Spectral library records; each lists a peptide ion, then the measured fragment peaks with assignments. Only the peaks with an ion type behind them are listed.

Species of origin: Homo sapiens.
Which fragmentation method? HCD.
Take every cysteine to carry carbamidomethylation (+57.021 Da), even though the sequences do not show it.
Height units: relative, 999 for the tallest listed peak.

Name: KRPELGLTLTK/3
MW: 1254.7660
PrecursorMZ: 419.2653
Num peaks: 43
129.103 346 y1-H2O
130.087 281 y1-NH3
143.119 200 LG-CO internal
147.113 416 y1
171.114 111 LG internal
187.145 206 LT-CO internal
199.109 98 PE-CO internal
215.140 264 LT internal
227.104 155 PE internal
230.151 199 y2-H2O
231.651 95 y4++
247.641 399 b4-NH3++
248.162 768 y2
268.178 448 b2-NH3
272.161 144 GLT internal
285.205 92 b2
304.183 188 b5-NH3++
307.699 104 y6-H2O++
312.696 91 b5++
332.694 310 b6-NH3++
361.246 345 y3
389.237 104 b7-NH3++
413.590 449 parent-NH3+++
439.271 83 b8-H2O++
439.764 132 b8-NH3++
444.282 102 y4-H2O
462.294 999 y4
486.296 158 y9++
494.275 858 b4-NH3
511.302 271 b4
564.344 181 y10++
575.378 245 y5
607.358 104 b5-NH3
614.387 122 y6-H2O
624.384 112 b5
632.401 921 y6
664.381 782 b6-NH3
681.407 349 b6
745.487 162 y7
777.466 178 b7-NH3
794.488 122 b7
877.525 126 b8-H2O
895.541 109 b8
Confidence: 99%